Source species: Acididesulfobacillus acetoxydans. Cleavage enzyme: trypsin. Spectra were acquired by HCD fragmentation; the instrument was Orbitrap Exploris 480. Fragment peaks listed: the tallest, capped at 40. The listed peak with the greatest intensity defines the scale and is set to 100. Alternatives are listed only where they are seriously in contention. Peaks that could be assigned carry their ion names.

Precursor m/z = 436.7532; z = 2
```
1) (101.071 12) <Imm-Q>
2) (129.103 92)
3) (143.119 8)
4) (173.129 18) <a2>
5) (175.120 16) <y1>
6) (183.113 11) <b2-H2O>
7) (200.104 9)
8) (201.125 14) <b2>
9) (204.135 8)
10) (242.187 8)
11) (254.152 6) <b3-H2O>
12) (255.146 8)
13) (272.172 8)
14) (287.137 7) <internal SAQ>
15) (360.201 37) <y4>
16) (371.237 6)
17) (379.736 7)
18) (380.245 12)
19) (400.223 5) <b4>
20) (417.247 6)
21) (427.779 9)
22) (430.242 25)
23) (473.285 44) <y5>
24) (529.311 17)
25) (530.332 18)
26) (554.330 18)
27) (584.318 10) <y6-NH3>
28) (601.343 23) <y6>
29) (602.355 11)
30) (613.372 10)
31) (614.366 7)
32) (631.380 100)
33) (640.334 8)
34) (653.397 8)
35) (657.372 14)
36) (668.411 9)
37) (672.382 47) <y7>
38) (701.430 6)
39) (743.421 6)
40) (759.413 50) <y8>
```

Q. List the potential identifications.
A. LSAQLGGAR (prob. 99%)
Likely also present: KTVPAGVQVSAPR (3+), giving y2 272.172, y4 430.242, y5 529.311, b6 554.330, b7 653.397, y6 657.372